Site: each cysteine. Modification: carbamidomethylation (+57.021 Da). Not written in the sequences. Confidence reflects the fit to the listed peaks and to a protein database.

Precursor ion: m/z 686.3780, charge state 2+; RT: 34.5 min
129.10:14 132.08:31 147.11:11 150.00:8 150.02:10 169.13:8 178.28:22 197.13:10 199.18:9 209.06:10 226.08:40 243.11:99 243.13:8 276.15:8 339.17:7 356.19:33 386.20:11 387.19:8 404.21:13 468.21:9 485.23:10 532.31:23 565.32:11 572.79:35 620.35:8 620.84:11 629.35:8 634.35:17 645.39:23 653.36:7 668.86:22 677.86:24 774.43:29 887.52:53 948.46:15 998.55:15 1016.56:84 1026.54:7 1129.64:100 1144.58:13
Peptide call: NQLELELKQEK (prob. 99%)
Modified residues: none
Formula: C59H102N16O21
Calculated monoisotopic mass: 1370.7405 Da
Precursor neutral mass: 1370.741 Da
Residues whose order the peaks leave open: none
Labelled peaks: 1129.64 -> y9+, 243.11 -> b2+, 1016.56 -> y8+, 887.52 -> y7+, 226.08 -> b2-NH3+, 356.19 -> b3+, 774.43 -> y6+, 677.86 -> p-NH3++, 645.39 -> y5+, 532.31 -> y4+, 998.55 -> y8-H2O+, 129.10 -> y1-H2O+, 404.21 -> y3+, 565.32 -> y9++, 386.20 -> y3-H2O+, 620.84 -> y10-NH3++, 147.11 -> y1+, 485.23 -> b4+, 468.21 -> b4-NH3+, 387.19 -> y3-NH3+, 243.13 -> int. LE, 276.15 -> y2+, 629.35 -> y10++, 620.35 -> y10-H2O++, 339.17 -> b3-NH3+

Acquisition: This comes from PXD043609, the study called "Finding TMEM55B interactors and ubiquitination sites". The biological material was derived from Homo sapiens. Recorded for this sample: strain: U2OS; material: cells; genotype: overexpression of TMEM55B-GFP; extract: GFP immunoprecipitation, gel bands. Proteolytic enzyme: trypsin. Instrument: Orbitrap Fusion Lumos (fragmentation by HCD).